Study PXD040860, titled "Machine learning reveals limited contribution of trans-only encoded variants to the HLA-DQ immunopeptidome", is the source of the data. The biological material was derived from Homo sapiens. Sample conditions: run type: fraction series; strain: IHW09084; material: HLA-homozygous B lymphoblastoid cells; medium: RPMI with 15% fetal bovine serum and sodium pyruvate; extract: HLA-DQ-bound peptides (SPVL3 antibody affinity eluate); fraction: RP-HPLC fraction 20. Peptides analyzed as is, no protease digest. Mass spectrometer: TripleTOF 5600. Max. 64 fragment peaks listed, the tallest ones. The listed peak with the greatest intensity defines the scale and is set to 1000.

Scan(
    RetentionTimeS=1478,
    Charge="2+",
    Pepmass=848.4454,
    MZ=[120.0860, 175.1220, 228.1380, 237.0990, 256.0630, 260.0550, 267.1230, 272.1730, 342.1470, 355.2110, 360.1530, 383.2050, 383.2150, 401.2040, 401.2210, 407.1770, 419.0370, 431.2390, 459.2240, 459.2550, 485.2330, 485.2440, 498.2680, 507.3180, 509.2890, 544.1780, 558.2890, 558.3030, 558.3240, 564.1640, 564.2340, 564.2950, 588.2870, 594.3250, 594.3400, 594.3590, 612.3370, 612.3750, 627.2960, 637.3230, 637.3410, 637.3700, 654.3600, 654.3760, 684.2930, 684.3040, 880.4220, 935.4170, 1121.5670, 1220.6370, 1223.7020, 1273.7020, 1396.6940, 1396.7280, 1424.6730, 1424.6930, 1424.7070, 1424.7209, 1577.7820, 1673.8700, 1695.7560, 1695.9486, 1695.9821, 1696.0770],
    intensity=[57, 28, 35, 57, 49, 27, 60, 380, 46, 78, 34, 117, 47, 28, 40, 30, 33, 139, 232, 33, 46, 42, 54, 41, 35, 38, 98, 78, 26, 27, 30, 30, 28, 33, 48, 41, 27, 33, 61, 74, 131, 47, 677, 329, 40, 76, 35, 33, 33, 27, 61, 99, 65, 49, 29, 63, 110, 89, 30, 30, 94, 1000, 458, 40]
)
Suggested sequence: (pyro)-QTFVVQLQDPREPR (fair, 80%) / (pyro)-QTFVVQLQDRPEPR (speculative, 15%)
The peaks leave doubt about the order of one residue pair.
Measured neutral mass: 1694.876 Da
Fragment ions, assuming the first: 175.1220 [y1], 272.1730 [y2], 401.2210 [y3], 654.3760 [y5], 360.1530 [b3], 459.2240 [b4], 558.2890 [b5], 1424.7209 [b12], 383.2050 [y3-H2O], 637.3410 [y5-NH3], 880.4220 [y7-NH3], 1220.6370 [y10-NH3], 342.1470 [b3-H2O], 1121.5670 [b10-H2O], 1396.7280 [a12]